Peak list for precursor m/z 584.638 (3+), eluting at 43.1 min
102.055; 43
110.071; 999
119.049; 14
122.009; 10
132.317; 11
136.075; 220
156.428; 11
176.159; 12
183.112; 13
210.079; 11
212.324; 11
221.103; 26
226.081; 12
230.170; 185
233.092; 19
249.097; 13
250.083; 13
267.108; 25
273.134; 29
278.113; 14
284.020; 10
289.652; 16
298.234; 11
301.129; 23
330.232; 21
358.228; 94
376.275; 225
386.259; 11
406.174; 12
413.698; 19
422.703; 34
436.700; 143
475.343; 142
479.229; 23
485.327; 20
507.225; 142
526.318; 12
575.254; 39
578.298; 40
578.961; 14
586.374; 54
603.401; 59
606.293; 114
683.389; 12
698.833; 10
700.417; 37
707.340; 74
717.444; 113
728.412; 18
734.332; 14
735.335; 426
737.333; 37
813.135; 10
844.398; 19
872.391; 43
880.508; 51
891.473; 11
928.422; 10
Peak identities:
y1 +K[TMT6plex]	376.28
y2 +V	475.34
y3 +Q	603.40
y4 +N	717.44
y5 +Y	880.51
b1 +[TMT6plex]-Q	358.23
b2 +C[Methylthio]	507.23
b3 +V	606.29
b4 +E	735.34
b5 +H	872.39
b5^2	436.70
b7^2 +YN	575.25
y3-NH3	586.37
y4-NH3	700.42
a1	330.23
a2	479.23
a3	578.30
a4	707.34
a5	844.40
p-NH3^3	578.96
internal EH-H2O	249.10
internal EH	267.11
internal HY-CO	273.13
internal YN	278.11
internal HY	301.13
internal YNQ	406.17
immonium E	102.06
immonium H	110.07
immonium Y	136.08
whole tag	230.17
Possible peptides:
#1 [TMT6plex]-QC[Methylthio]VEHYNQVK[TMT6plex]	firm
Modifications: a TMT 6/10/11-plex tag on the N-terminus, methylthio (MMTS) blocking on C2 and a TMT 6/10/11-plex tag on K10
Molecular formula: C70[13C]8H124N18[15N]2O21S2
Calculated monoisotopic mass: 1750.8900 Da
Bond coverage: 9 of 9
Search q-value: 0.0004
Organism: Oryctolagus cuniculus
Neutral mass: 1750.892 Da
Order not shown by the fragments: none

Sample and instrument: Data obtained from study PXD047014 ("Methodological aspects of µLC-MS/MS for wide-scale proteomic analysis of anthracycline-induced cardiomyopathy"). Taxonomy: Oryctolagus cuniculus. The study tests whether microflow LC-MS/MS can replace nanoflow LC-MS/MS for deep TMT-based proteomics, applied to rabbit left ventricular myocardium from severe daunorubicin-induced cardiomyopathy. Three daunorubicin-treated and three saline control rabbits were TMT-labelled, pooled, and analysed after 1D or 2D (high-pH fractionation) separation. The proteins had been digested by trypsin. The fragmentation method was HCD, and the measurements were made on Q Exactive.